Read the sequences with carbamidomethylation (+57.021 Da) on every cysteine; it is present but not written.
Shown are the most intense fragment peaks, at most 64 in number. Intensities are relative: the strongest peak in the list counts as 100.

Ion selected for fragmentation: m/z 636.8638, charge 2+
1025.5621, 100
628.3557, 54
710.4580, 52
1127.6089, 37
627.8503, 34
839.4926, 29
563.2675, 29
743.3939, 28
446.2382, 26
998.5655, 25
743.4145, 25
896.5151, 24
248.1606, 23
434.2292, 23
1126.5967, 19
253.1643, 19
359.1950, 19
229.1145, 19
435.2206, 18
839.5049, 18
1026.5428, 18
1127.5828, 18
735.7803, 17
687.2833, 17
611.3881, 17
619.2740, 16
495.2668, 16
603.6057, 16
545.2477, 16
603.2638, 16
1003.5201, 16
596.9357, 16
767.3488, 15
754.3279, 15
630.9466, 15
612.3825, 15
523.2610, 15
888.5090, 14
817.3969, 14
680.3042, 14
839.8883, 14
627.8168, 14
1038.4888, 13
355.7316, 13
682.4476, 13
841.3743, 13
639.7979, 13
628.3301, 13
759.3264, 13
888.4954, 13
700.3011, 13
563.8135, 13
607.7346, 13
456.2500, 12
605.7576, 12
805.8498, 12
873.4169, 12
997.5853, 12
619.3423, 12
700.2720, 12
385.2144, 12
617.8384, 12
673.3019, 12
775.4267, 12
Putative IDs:
1. IRDLLVEGETK (prob. 0.99)
Precursor mass error: +3.6 ppm
Source protein: Uncharacterized protein (NEF87_001187, A0ABY6HR78)
Residues: 25-35
Taxon: Candidatus Lokiarchaeum
Neutral mass: 1271.713 Da
Stretches of unproven order: I1-R2
Fragment matches:
248.1606 → y2
253.1643 → b2-NH3
355.7316 → b6 2+
359.1950 → y3-H2O
385.2144 → b3
434.2292 → y4
545.2477 → y5-H2O
563.2675 → y5
563.8135 → b10 2+
611.3881 → b5
627.8503 → p-H2O 2+
628.3557 → p-NH3 2+
710.4580 → b6
775.4267 → y7
839.4926 → b7
888.5090 → y8
896.5151 → b8
1003.5201 → y9
1025.5621 → b9
1126.5967 → b10

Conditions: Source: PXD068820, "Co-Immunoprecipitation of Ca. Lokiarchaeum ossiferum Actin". The sample material stems from Candidatus Lokiarchaeum ossiferum. Experimental condition: material: formaldehyde-crosslinked cell lysate; treatment: anti-Lokiactin antibody pull-down; extract: immunoprecipitation, on-bead digest. Peptides were generated by digestion with trypsin. Spectra from timsTOF HT.